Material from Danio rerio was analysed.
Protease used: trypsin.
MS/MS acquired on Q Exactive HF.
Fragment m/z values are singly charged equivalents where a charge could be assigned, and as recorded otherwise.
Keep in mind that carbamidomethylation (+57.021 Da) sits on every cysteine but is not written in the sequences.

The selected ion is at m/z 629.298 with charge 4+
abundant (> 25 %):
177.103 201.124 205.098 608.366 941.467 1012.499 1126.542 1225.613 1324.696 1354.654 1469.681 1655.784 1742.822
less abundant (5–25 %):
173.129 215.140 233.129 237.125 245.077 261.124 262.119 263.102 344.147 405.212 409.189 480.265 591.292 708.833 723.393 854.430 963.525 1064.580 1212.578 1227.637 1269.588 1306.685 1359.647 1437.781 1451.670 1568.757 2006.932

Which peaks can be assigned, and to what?
173.129 -> internal VT-28; 177.103 -> a2; 201.124 -> internal VT; 205.098 -> b2; 245.077 -> internal DE; 262.119 -> b3; 344.147 -> internal VDE; 405.212 -> internal GFVT; 409.189 -> b4; 591.292 -> b6-18; 608.366 -> y5; 723.393 -> y6; 854.430 -> y7; 941.467 -> y8; 1012.499 -> y9; 1126.542 -> y10; 1225.613 -> y11; 1354.654 -> y12; 1451.670 -> y13-18; 1469.681 -> y13; 1568.757 -> y14; 1655.784 -> y15; 1742.822 -> y16; 2006.932 -> y18

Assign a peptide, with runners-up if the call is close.
GFGFVTYSSVDEVNASMDARPHK
Confidence in the match: 0.99
Other candidates: none